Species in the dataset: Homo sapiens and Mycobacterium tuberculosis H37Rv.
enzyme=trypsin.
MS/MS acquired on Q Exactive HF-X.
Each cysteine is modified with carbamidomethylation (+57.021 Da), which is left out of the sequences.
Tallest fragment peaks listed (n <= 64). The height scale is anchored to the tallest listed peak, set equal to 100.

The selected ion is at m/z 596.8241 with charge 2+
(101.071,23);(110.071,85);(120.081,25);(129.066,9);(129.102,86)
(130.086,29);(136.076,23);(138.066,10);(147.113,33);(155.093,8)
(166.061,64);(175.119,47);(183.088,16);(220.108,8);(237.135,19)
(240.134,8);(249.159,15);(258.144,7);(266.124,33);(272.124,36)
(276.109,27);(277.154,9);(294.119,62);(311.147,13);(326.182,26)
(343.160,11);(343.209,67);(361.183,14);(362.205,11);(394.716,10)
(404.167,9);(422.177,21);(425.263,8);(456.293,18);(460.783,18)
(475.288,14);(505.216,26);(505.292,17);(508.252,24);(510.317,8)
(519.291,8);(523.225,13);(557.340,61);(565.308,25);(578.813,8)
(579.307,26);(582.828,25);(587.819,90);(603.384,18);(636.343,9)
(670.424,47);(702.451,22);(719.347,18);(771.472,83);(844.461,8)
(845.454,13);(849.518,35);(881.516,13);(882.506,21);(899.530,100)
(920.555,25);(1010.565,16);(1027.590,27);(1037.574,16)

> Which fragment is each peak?
175.119	y1 +R
343.209	y3 +PA
456.293	y4 +I
557.340	y5 +T
670.424	y6 +I
771.472	y7 +T
899.530	y8 +Q
1027.590	y9 +Q
166.061	b1 +(+27.99)-H
294.119	b2 +Q
422.177	b3 +Q
523.225	b4 +T
326.182	y3-NH3
881.516	y8-H2O
882.506	y8-NH3
1010.565	y9-NH3
505.292	y9-H2O^2
276.109	b2-H2O
404.167	b3-H2O
505.216	b4-H2O
719.347	b6-H2O
138.066	a1
266.124	a2
587.819	precursor-H2O^2
101.071	Imm-Q
110.071	Imm-H

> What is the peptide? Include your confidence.
(+27.99)-HQQTITIPAR [90%]

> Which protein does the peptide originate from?
Complement C3 (C3, Q2UVX4, Bos taurus), residues 881 to 890.